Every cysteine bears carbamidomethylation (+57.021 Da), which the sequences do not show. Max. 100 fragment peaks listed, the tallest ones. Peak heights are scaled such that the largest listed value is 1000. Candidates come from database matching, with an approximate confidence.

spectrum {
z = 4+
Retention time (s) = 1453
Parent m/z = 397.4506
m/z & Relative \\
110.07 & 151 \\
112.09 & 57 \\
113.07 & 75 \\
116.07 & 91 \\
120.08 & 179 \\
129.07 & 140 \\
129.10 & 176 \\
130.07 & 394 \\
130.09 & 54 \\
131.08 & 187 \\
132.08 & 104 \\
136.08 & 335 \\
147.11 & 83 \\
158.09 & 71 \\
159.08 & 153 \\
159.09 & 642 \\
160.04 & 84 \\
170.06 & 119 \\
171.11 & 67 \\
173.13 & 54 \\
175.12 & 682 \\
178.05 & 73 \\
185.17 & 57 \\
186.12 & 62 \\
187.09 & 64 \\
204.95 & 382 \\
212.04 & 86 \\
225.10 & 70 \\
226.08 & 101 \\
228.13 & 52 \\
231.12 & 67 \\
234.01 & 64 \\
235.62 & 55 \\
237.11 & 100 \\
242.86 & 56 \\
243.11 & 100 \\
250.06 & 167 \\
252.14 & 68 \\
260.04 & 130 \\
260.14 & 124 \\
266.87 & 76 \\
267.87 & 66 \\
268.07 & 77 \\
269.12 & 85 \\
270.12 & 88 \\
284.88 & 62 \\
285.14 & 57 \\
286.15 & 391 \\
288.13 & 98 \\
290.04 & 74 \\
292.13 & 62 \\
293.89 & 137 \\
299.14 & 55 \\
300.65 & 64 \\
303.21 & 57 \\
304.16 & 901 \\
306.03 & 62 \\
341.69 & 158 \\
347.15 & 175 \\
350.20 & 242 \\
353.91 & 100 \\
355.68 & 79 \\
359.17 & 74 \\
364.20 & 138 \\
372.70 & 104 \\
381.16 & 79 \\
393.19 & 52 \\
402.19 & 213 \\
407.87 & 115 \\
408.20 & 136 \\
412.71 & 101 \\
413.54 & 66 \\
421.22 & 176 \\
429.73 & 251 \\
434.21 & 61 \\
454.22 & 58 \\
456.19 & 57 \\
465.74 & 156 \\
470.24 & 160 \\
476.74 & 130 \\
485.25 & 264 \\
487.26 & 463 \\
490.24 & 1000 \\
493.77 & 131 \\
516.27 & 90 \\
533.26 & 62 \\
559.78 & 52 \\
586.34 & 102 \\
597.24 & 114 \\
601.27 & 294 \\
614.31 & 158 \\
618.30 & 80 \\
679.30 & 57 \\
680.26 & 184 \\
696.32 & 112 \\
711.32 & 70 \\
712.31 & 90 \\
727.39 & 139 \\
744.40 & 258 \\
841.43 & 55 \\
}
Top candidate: GKHYQINQQWER (99%)
Modified residues: none; Molecular formula: C70H103N23O20; Theoretical neutral mass: 1585.7750 Da; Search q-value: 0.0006; Neutral mass: 1585.773 Da; Cleavage: one end was not made by the enzyme
Matched peaks:
immonium H: 110.07
immonium R-17: 112.09
immonium Y: 136.08
y1-17: 158.09
immonium W: 159.09
y1: 175.12
b2: 186.12
y3-17^2: 237.11
int(NQ): 243.11
y2-18: 286.15
int(YQ): 292.13
b5-17^2: 299.14
y4-18^2: 300.65
y2: 304.16
b6-17^2: 355.68
b6^2: 364.20
precursor-17^4: 393.19
b7-17^2: 412.71
b7^2: 421.22
b8-17^2: 476.74
b8^2: 485.25
y3: 490.24
y4-17: 601.27
b5: 614.31
y4: 618.30
b6: 727.39
b7: 841.43

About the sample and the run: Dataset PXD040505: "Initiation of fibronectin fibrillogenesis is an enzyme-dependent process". Sample species: Homo sapiens. Protein cleavage by trypsin. Peptide fragmentation: HCD.